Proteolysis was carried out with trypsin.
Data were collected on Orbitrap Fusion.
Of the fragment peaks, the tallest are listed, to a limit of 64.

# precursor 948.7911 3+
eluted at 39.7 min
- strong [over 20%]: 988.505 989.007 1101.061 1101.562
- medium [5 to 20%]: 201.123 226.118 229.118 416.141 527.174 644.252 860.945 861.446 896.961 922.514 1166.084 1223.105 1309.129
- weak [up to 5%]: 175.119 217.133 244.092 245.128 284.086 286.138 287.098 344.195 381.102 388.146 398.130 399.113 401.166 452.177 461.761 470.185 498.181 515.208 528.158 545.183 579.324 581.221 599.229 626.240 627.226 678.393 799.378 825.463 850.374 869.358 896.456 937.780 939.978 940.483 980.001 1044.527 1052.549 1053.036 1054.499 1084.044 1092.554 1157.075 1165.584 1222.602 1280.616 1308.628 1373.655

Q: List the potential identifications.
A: VEGDNEPQPSAPREEGMVPFVFVGTR
Reliability: 0.99
Alternative assignments: none

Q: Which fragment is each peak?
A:
- 175.119: y1
- 201.123: a2
- 229.118: b2
- 286.138: b3
- 287.098: internal GDN
- 344.195: internal VPF
- 401.166: b4
- 416.141: internal EGDN
- 461.761: y8^2
- 498.181: b5-NH3
- 515.208: b5
- 579.324: y5
- 626.240: b6-H2O
- 627.226: b6-NH3
- 644.252: b6
- 678.393: y6
- 825.463: y7
- 860.945: y15^2
- 869.358: b8
- 896.456: y16^2
- 922.514: y8
- 939.978: y17^2
- 940.483: y17^2 isotope
- 980.001: y18-NH3^2
- 988.505: y18^2
- 989.007: y18^2 isotope
- 1092.554: y20-NH3^2
- 1101.061: y20^2
- 1101.562: y20^2 isotope
- 1157.075: y21-NH3^2
- 1165.584: y21^2
- 1166.084: y21^2 isotope
- 1222.602: y22^2
- 1308.628: y24^2

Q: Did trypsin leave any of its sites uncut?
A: Missed cleavages: 1; C-terminal to R13.

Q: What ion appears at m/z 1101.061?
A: m/z 1101.061, ion y20^2, the last 20 residues (PQPSAPREEGMVPFVFVGTR), charge 2+.

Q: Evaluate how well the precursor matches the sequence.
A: The m/z should be 948.7922 in theory, so the error is -1.2 ppm.